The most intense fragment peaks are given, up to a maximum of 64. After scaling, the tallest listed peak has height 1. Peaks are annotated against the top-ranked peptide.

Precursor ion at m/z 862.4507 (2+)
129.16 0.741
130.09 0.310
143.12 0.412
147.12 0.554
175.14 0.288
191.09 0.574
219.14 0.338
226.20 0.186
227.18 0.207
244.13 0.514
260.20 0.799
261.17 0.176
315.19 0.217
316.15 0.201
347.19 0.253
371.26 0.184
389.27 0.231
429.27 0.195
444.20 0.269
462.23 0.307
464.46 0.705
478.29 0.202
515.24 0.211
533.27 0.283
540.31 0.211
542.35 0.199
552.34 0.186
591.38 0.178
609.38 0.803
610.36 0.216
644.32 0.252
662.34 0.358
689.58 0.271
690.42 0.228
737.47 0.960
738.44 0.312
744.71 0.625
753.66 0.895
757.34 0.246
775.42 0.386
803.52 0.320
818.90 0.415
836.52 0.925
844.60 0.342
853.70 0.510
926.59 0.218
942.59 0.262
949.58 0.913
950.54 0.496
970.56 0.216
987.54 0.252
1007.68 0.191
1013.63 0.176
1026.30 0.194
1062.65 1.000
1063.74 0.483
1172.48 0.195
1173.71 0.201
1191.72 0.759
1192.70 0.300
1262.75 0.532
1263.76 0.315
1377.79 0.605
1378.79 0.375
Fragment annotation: 147.12: y1, 260.20: y2, 389.27: y3, 552.34: y4, 609.38: y5, 737.47: y6, 836.52: y7, 949.58: y8, 1062.65: y9, 1191.72: y10, 1262.75: y11, 1377.79: y12, 689.58: y12^2, 753.66: y13^2, 818.90: y14^2, 219.14: b2, 347.19: b3, 462.23: b4, 533.27: b5, 662.34: b6, 775.42: b7, 987.54: b9, 1172.48: b11, 129.16: y1-H2O, 371.26: y3-H2O, 591.38: y5-H2O, 1173.71: y10-H2O, 444.20: b4-H2O, 515.24: b5-H2O, 644.32: b6-H2O, 757.34: b7-H2O, 970.56: b9-NH3, 191.09: a2, 853.70: precursor-H2O^2, 610.36: y5 isotope, 738.44: y6 isotope, 950.54: y8 isotope, 1063.74: y9 isotope, 1192.70: y10 isotope, 1263.76: y11 isotope, 1378.79: y12 isotope
Proposed sequence: SMQDAELLVKGYEIK 99%
Modified residues: none | Elemental formula: C76H126N18O25S | Calculated monoisotopic mass: 1722.8862 Da | Intensity explained: 74% | Bond coverage: 14 of 14 | Protein: Microtubule-actin cross-linking factor 1, isoforms 1/2/3/4 (Macf1, Q9QXZ0) | Protein positions: 1165-1179 | Observed mass: 1722.887 Da | Order not shown by the fragments: none

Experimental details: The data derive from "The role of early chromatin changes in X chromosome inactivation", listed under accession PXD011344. Species sampled: Mus musculus. Sample conditions: strain: TX1072 female embryonic stem cell line or derived clone; material: embryonic stem cell nuclear extract; extract: anti-FLAG immunoprecipitation, on-bead digest. The sample was digested using trypsin. Spectra were recorded on Orbitrap Fusion using HCD fragmentation. Low-resolution MS/MS; allow 0.5 m/z on fragment masses.